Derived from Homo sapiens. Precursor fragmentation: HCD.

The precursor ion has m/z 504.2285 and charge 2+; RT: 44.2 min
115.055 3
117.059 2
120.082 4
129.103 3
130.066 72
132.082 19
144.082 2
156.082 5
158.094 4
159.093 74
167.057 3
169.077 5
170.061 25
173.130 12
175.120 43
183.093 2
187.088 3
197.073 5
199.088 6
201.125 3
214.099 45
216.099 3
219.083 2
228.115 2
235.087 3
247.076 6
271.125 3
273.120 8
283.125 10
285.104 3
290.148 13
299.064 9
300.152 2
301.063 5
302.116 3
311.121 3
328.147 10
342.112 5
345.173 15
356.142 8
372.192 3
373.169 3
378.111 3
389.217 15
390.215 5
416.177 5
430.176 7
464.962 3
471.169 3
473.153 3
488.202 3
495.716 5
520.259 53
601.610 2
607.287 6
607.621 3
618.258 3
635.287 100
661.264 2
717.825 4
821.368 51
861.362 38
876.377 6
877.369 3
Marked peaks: y1 +R 175.12; y2 +D 290.15; y3 +V 389.22; y4 +M 520.26; y5 +D 635.29; y6 +W 821.37; b2 +WW 373.17; b3 +D 488.20; y1-NH3 158.09; y2-NH3 273.12; y3-NH3 372.19; y5-NH3 618.26; a2 345.17; precursor-NH3++ 495.72; int. DM-CO 219.08; int. DM 247.08; int. WD 302.12; Imm-W 159.09
Best match: WWDMVDR
Match confidence: 0.99
Elemental formula: C46H62N12O12S | Calculated mass: 1006.4331 Da | Mass error: +9.3 ppm | Intensity explained: 52% | Taxon: Homo sapiens